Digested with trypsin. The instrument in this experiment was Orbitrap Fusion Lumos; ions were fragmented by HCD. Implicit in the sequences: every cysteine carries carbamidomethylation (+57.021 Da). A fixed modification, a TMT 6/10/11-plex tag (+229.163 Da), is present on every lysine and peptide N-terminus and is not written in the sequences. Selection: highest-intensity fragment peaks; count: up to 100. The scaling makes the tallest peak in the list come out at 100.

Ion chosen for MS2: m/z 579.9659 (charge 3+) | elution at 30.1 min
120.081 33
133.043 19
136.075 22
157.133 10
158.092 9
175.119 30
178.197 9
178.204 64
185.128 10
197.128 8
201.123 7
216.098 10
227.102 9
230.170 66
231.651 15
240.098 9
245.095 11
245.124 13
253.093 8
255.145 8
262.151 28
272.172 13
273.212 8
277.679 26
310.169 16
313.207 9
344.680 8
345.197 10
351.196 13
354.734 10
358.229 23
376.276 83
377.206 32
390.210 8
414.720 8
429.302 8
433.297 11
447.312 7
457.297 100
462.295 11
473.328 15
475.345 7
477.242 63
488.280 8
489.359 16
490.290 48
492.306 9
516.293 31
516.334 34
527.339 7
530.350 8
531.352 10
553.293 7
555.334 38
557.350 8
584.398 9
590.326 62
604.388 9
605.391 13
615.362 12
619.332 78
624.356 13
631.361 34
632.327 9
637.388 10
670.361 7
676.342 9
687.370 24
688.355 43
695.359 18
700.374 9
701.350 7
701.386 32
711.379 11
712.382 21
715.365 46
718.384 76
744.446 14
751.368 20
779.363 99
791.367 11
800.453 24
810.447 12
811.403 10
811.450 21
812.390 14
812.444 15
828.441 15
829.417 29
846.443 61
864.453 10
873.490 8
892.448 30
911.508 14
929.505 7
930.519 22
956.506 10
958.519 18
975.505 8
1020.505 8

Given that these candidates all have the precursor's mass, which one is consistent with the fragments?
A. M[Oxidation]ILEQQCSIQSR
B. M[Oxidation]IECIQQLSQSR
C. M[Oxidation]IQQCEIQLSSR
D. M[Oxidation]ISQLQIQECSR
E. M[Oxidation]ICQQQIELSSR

Candidate B: M[Oxidation]IECIQQLSQSR.

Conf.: firm, 99%
Fragment matches: 779.36 is b4 | 619.33 is b3 | 718.38 is y6 | 230.17 is intact tag | 477.24 is y4 | 590.33 is y5 | 846.44 is y7 | 490.29 is b2 | 715.37 is b4-CH4SO | 555.33 is b3-CH4SO | 377.21 is b1 | 892.45 is b5 | 175.12 is y1 | 829.42 is y7-NH3 | 262.15 is y2 | 751.37 is a4 | 133.04 is imm C(cam) | 245.12 is y2-NH3 | 462.30 is a2 | 864.45 is a5 | 956.51 is b6-CH4SO | 700.37 is y6-H2O | 158.09 is y1-NH3 | 390.21 is y3 | 414.72 is y7-H2O²⁺ | 1020.51 is b6